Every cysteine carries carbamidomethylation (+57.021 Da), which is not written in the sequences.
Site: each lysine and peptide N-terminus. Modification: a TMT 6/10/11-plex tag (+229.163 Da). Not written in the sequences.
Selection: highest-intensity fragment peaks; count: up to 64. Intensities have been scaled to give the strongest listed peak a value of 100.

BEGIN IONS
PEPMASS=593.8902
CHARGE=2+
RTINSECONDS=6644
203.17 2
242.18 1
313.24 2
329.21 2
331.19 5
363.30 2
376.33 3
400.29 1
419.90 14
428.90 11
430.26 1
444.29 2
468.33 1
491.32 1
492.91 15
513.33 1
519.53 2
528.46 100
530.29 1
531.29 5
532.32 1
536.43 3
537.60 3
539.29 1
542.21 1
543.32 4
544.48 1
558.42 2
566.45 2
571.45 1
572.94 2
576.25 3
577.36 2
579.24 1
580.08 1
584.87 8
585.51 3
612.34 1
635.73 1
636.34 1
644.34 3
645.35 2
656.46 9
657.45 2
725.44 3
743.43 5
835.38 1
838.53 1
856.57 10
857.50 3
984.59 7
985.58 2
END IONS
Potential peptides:
1. TVLLSIQAL: probable
Formula: C52[13C]4H100N11[15N]O15
Mass error: +10.3 ppm
Intensity explained: 24%
Cleavages seen: 4 of 8
Neutral mass: 1185.766 Da
Fragment ions:
ion	m/z
y2	203.17
y5	531.29
y6	644.34
b3	543.32
b4	656.46
b5	743.43
b7	984.59
b5-H2O	725.44
y8 or b6	856.57
prec-H2O^2	584.87
y5+i	532.32
b3+i	544.48
b4+i	657.45
b7+i	985.58

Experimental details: In terms of species, the sample is from Homo sapiens. The sample: material: formalin-fixed paraffin-embedded tumour tissue; clinical group: soft tissue sarcoma; mixed: 10 sarcoma patient samples plus pooled reference; fraction: high-pH fraction 05. The digesting enzyme was trypsin. Instrument used: Orbitrap Fusion Lumos. Fragmentation used: CID. Expect fragment mass errors of up to 0.5 m/z.